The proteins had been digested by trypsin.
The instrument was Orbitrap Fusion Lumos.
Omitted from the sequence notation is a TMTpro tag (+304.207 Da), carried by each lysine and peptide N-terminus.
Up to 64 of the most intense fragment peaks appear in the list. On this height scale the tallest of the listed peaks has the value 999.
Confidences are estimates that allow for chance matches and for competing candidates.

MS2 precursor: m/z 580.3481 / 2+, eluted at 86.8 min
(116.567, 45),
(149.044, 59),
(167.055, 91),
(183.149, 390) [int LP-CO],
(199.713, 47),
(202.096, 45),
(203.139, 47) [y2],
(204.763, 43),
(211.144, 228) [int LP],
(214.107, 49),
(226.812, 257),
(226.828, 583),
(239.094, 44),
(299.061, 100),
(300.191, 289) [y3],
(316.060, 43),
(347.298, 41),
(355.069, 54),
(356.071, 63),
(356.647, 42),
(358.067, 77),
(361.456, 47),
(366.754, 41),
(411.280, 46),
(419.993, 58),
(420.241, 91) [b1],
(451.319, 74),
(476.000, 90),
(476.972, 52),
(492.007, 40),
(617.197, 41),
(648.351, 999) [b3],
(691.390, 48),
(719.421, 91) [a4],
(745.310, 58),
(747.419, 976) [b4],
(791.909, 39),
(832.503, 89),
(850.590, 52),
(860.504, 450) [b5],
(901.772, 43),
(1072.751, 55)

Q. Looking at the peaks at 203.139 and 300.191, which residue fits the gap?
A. The separation is 97.052, consistent with proline (P) at residue mass 97.053.

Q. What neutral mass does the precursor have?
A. 1158.682 Da, obtained as 2 × (m/z − 1.00728).

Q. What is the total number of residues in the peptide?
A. The peptide is 8 residues long.

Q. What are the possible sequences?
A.
  DLDVLPIA (confidence 0.95)

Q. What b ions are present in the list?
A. b1, b3, b4 and b5.

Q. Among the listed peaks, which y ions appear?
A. y2 and y3.